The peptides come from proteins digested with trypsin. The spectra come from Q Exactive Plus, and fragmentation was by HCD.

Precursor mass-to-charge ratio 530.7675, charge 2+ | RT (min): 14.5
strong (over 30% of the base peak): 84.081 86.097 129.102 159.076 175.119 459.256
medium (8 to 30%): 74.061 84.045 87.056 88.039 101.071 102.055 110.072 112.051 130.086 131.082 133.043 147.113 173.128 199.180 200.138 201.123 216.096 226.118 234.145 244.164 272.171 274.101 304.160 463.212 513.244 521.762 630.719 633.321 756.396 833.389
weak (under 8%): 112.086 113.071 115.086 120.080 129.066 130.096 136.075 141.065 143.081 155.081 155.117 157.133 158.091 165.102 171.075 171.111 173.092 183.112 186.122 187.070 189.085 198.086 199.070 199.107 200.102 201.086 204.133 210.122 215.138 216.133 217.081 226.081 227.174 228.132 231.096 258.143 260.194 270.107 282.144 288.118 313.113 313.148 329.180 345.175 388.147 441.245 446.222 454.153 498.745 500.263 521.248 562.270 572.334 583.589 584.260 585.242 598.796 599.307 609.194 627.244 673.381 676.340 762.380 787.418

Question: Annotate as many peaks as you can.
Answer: a1 (74.061); imm(Q-NH3) (84.045); imm(K-NH3) (84.081); imm(L/I) (86.097); imm(N) (87.056); imm(D) (88.039); imm(Q) (101.071); y1-H2O (129.102); y1-NH3 (130.086); a2 (131.082); b2-H2O (141.065); y1 (147.113); b2 (159.076); y2-H2O (216.133); y2 (234.145); b3 (274.101); internal PQS (313.148); internal NTI (329.180); y3-NH3 (345.175); b4 (388.147); y4-H2O (441.245); y4 (459.256); precursor-H2O++ (521.762); y5 (572.334); b6-H2O (584.260); b6-NH3 (585.242); y6 (673.381); y7 (787.418)

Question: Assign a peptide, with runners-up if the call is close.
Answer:
1) TGDNTIPQSK, high

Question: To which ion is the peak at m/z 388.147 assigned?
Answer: Identity of m/z 388.147: b4 - the first 4 residues (TGDN), charge 1+.

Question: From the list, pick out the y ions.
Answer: y1, y2, y4, y5, y6 and y7.